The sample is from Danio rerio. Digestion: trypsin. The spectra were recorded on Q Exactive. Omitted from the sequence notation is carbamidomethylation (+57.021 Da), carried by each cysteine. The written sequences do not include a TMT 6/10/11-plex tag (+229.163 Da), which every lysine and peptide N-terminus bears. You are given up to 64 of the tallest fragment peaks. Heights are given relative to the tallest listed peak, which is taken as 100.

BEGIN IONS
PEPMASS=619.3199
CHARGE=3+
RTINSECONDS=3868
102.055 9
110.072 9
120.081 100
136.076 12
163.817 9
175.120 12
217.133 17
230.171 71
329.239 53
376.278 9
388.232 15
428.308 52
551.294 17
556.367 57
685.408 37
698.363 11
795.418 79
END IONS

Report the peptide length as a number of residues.
It contains 14 residues.

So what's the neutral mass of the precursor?
Taking the proton mass 1.00728 off the m/z and then multiplying by 3 gives 1854.938 Da.

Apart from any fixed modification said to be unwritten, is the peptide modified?
No, none.

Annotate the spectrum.
imm. E 102.055
imm. F 120.081
imm. Y 136.076
y1 175.120
whole tag 230.171
b1 329.239
y4 388.232
b2 428.308
y5 551.294
b3 556.367
b4 685.408
y6 698.363
y7 795.418

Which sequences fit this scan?
VVQEFNDPFYGGVR
Match confidence: secure, 99%

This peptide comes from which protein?
Claudin (cldn15la, B8JLG4), residues 142 to 155.

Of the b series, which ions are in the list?
b1, b2, b3 and b4.